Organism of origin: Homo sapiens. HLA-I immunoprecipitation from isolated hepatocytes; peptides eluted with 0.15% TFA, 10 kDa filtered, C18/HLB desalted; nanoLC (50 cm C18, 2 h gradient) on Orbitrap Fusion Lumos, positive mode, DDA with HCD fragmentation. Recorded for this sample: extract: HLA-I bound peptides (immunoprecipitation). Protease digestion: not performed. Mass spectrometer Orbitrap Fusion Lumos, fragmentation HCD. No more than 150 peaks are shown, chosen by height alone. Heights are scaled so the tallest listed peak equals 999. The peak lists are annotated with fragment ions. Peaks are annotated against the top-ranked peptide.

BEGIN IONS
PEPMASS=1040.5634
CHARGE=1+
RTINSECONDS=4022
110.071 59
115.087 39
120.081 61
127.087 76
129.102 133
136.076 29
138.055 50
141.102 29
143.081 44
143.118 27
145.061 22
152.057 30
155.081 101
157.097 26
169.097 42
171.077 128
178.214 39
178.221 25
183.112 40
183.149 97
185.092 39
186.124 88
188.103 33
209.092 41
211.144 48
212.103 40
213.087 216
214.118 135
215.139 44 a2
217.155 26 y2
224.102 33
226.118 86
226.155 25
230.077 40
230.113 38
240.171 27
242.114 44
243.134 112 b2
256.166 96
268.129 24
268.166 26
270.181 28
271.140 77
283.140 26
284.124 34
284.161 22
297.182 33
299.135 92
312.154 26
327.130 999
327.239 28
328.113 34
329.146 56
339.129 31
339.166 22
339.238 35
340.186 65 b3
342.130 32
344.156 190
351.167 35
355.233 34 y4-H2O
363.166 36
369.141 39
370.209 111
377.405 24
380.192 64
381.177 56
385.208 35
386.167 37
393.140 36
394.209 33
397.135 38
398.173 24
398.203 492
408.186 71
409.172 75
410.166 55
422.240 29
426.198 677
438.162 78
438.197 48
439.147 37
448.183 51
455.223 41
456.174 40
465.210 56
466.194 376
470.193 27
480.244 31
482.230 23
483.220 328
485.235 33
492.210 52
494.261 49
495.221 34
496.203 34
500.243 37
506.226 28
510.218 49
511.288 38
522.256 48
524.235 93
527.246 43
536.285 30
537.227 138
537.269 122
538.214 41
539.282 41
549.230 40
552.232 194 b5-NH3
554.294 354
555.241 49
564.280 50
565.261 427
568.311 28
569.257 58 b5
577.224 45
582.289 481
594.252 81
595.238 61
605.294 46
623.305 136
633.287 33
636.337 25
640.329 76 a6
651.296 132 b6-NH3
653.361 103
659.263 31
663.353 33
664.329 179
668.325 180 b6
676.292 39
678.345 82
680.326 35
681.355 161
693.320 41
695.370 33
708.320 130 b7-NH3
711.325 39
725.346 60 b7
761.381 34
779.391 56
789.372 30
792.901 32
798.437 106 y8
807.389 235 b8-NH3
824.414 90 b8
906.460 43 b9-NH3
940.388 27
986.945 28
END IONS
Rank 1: LEPDNVGVVV
Match confidence: 90%
Mods: none; Elemental formula: C46H77N11O16; Calculated mass: 1039.5550 Da; Matched intensity: 13%; Cleavages seen: 6 of 9; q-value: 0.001; Protein match: ATP synthase F(1) complex subunit alpha, mitochondrial (ATP5F1A, P25705); Residues: 109-118; Organism: Homo sapiens; Precursor neutral mass: 1039.556 Da; Stretches of unproven order: L1-E2, D4-N5